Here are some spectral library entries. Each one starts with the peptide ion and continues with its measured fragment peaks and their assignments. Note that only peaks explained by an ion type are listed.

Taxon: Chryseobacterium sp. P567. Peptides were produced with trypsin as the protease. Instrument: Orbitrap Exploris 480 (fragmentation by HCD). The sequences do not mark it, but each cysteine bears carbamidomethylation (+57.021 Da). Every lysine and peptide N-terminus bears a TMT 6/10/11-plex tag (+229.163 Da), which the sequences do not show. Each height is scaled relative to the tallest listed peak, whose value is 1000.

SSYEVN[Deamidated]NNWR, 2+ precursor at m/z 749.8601
1. 112.087 (46) = R-NH3 immonium
2. 158.092 (102) = y1-NH3
3. 159.091 (306) = W immonium
4. 175.119 (425) = y1
5. 229.093 (43) = int(NN)
6. 230.077 (32) = int(N[Deamidated]N)
7. 230.170 (466) = whole tag
8. 289.207 (106) = a1
9. 317.202 (197) = b1
10. 344.171 (131) = y2-NH3
11. 361.198 (123) = y2
12. 376.239 (68) = a2
13. 404.234 (154) = b2
14. 458.215 (86) = y3-NH3
15. 475.241 (48) = y3
16. 539.303 (96) = a3
17. 567.296 (163) = b3
18. 572.258 (93) = y4-NH3
19. 589.284 (1000) = y4
20. 668.345 (108) = a4
21. 687.281 (33) = y5-NH3
22. 696.340 (534) = b4
23. 704.312 (83) = y5
24. 740.850 (146) = p-H2O++
25. 741.349 (166) = p-NH3++
26. 767.411 (52) = a5
27. 795.408 (201) = b5
28. 803.379 (194) = y6
29. 892.428 (30) = b6-H2O
30. 910.434 (726) = b6
31. 932.422 (94) = y7
32. 1024.477 (183) = b7
33. 1095.486 (110) = y8
34. 1110.528 (65) = a8
35. 1121.495 (50) = b8-NH3
36. 1138.520 (271) = b8
37. 1182.516 (200) = y9
Confidence: 0.99